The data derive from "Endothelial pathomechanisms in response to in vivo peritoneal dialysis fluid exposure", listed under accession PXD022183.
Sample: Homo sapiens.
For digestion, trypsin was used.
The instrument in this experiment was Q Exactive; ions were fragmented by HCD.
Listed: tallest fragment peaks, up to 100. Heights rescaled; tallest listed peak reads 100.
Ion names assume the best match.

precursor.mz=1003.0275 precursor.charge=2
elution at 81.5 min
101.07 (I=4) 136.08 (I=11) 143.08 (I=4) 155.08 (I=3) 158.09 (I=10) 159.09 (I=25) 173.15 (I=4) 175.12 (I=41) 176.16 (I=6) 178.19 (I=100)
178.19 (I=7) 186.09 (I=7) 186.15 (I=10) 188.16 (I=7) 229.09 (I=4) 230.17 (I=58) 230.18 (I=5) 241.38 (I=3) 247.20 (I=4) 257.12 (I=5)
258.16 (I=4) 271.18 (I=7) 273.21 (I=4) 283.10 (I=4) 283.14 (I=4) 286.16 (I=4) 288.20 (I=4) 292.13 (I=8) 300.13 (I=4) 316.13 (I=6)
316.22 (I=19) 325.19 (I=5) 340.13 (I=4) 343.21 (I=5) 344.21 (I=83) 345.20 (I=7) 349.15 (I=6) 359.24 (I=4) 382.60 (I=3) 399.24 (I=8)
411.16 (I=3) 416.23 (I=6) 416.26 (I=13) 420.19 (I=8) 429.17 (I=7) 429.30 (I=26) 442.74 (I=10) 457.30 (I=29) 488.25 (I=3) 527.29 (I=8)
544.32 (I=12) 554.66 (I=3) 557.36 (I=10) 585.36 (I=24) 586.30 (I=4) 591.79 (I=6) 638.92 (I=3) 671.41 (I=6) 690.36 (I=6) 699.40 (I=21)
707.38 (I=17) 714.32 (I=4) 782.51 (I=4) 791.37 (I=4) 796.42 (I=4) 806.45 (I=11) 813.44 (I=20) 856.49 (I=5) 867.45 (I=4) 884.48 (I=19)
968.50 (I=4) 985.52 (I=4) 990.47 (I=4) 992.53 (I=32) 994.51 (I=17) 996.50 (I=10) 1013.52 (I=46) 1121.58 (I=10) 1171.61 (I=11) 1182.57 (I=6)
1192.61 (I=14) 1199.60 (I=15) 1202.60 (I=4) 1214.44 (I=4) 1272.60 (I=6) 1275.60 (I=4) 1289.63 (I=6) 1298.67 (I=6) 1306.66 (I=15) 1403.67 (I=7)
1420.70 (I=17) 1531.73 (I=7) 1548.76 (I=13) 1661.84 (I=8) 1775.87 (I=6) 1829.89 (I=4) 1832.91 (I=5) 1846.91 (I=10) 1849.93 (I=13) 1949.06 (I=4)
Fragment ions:
344.21: b1
230.17: tag ion
1013.52: b7
175.12: y1
992.53: y8
457.30: b2
429.30: a2
159.09: imm. W
585.36: b3
699.40: b4
813.44: b5
884.48: b6
316.22: a1
1420.70: y12
707.38: y6
994.51: precursor-NH3²⁺
1199.60: b8
1306.66: y11
1192.61: y10
1548.76: y13
416.26: y4
544.32: y5
136.08: imm. Y
1171.61: a8
806.45: y7
996.50: b7-NH3
1121.58: y9
158.09: y1-NH3
557.36: a3
1661.84: y14
420.19: int. YQGA
527.29: y5-NH3
399.24: y4-NH3
292.13: int. YQ
1403.67: y12-NH3
1531.73: y13-NH3
429.17: int. NNAE
271.18: y2-NH3
186.09: int. NA
349.15: int. YQG
1289.63: y11-NH3
1298.67: b9
1182.57: b8-NH3
671.41: a4
316.13: int. EW
690.36: y6-NH3
257.12: int. QGA
856.49: a6
288.20: y2
985.52: a7
796.42: b5-NH3
300.13: int. NNA
101.07: imm. Q
359.24: y3
867.45: b6-NH3
286.16: int. WV
229.09: int. NN
258.16: int. WV-CO
488.25: y8-NH3²⁺
First choice: [TMT6plex]-NLQNNAEWVYQGAIR - 0.99
Modified residues: a TMT 6/10/11-plex tag on the N-terminus
Calculated monoisotopic mass: 2004.0380 Da
Mass error: +1.2 ppm
Matched intensity: 73%
Protein: Apolipoprotein B-100 (APOB, P04114)
Location: 4107-4121